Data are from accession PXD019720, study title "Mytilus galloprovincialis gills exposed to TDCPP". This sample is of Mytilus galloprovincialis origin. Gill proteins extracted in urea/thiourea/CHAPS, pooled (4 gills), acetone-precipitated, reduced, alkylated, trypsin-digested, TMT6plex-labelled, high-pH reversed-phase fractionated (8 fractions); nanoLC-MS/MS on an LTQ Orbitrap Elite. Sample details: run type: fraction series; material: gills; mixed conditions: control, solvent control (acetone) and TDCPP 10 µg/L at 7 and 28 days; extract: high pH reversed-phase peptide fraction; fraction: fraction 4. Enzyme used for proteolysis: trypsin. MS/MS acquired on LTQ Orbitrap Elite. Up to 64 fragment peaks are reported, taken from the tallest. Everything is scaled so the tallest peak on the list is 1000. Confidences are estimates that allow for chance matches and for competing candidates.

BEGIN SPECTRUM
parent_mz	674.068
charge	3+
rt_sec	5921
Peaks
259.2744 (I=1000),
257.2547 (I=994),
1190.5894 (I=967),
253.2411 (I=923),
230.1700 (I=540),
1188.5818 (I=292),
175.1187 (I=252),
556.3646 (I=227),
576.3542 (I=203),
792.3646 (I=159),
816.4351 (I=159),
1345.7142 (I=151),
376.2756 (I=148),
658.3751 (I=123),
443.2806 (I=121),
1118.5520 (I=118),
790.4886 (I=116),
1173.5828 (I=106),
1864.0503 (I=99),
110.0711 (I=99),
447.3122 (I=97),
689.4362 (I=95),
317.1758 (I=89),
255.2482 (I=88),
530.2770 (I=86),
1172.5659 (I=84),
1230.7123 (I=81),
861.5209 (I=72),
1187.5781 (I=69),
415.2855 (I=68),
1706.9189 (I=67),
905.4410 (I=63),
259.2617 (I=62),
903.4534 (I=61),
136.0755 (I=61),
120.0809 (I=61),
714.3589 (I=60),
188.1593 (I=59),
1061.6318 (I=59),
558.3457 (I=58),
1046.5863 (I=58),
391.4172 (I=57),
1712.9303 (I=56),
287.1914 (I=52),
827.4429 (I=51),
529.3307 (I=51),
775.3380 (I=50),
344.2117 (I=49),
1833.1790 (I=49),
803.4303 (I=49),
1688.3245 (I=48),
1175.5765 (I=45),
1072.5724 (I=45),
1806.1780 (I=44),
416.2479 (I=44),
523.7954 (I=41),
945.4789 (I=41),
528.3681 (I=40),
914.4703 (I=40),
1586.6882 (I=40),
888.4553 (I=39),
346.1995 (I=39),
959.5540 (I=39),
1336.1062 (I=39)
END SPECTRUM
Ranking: {"(tmt)-EK(tmt)QDSLATIEAK(tmt)": "good, 90%"}
PTMs: a TMT 6/10/11-plex tag on the N-terminus, a TMT 6/10/11-plex tag on K2 and a TMT 6/10/11-plex tag on K12; Molecular formula: C80[13C]12H157N18[15N]3O28; Calculated mass: 2019.1821 Da; Bond coverage: 8 of 11; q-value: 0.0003; Source protein: Dynein heavy chain, axonemal (MGAL_10B071738, A0A8B6E1I1); Taxon: Mytilus galloprovincialis; Observed mass: 2019.182 Da; Stretches of unproven order: E1-D4
Assignments: y1 at 376.2756 | y2 at 447.3122 | y3 at 576.3542 | y4 at 689.4362 | y5 at 790.4886 | y6 at 861.5209 | y8 at 1061.6318 | b4 at 959.5540 | b5 at 1046.5863 | b5 2+ at 523.7954 | b7 at 1230.7123 | y3-H2O at 558.3457 | whole tag at 230.1700
Looks chimeric with: (tmt)-GNEPSISWAR (2+), giving y1 at 175.1187 | b3 at 530.2770 | b5 at 714.3589 | y7 at 816.4351 | b6 at 827.4429 | b7 at 914.4703 | y8 at 945.4789